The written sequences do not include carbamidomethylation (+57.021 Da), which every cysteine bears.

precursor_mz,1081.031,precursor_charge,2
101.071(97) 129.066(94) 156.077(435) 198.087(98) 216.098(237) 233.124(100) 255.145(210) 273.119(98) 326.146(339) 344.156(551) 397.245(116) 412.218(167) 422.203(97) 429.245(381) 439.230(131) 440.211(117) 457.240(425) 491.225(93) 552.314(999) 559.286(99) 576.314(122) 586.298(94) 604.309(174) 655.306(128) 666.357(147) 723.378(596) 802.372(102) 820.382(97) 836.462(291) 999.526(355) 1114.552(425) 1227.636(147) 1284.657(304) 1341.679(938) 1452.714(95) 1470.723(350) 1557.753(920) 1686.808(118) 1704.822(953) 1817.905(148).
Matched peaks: 1704.822 = y13; 1817.905 = y14; 216.098 = b2; 344.156 = b3; 457.240 = b4; 1686.808 = y13-H2O; 198.087 = b2-H2O; 326.146 = b3-H2O; 439.230 = b4-H2O; 440.211 = b4-NH3; 655.306 = b6-CH4SO; 101.071 = a1; 429.245 = a4
Matches:
#1 QSQIDM(ox)LTIEYELFRMK, probability 35%
#2 QSQIDMLTIEYELFRM(ox)K, probability 25%
#3 anything else, probability 40%
Precursor neutral mass: 2160.047 Da

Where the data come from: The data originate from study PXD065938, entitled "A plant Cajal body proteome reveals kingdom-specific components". Sampled organism(s): Nicotiana benthamiana. Recorded for this sample: material: leaf nuclear fractions and isolated Cajal bodies; extract: fluorescence-activated sorted nuclei and particles, crosslink reversed; method: label-free, Orbitrap Exploris 480, top20 HCD; pooled peak list. Enzyme: trypsin. Note that fragments of known charge are reported as if singly charged.